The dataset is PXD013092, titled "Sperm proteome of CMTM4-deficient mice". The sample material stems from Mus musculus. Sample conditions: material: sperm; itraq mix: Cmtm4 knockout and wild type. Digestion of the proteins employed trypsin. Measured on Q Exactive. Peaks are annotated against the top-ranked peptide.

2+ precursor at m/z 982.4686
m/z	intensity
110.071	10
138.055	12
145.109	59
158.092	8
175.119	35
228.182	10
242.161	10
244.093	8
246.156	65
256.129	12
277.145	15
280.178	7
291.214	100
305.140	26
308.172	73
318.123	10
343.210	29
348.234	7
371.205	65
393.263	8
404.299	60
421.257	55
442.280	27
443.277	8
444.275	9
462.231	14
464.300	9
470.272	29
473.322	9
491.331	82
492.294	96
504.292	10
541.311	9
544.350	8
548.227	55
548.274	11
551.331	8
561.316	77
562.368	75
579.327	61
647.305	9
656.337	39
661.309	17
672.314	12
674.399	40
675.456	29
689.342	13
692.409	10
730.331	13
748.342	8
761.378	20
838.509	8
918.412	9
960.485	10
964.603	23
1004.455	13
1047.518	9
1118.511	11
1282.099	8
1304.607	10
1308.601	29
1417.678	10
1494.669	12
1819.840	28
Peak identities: 145.109 whole tag; 158.092 y1-NH3; 175.119 y1; 242.161 b1; 256.129 int ASP; 318.123 y2-NH3; 343.210 a2; 371.205 b2; 442.280 a3; 470.272 b3; 541.311 b4; 656.337 b5; 672.314 y6-NH3; 689.342 y6; 960.485 y9; 1004.455 b8; 1047.518 y10; 1308.601 y12; 1494.669 y14
Matches:
1) [+144.1021]-PEVADTC[+57.0215]SLASPASVC[+57.0215]R [firm, 99%]
Calculated monoisotopic mass: 1962.9261 Da; Mass error: -1.8 ppm; Intensity explained: 26%; Organism: Mus musculus; Measured neutral mass: 1962.923 Da; Residues the ladder does not order: T6-C7, L9-S11, P12-C16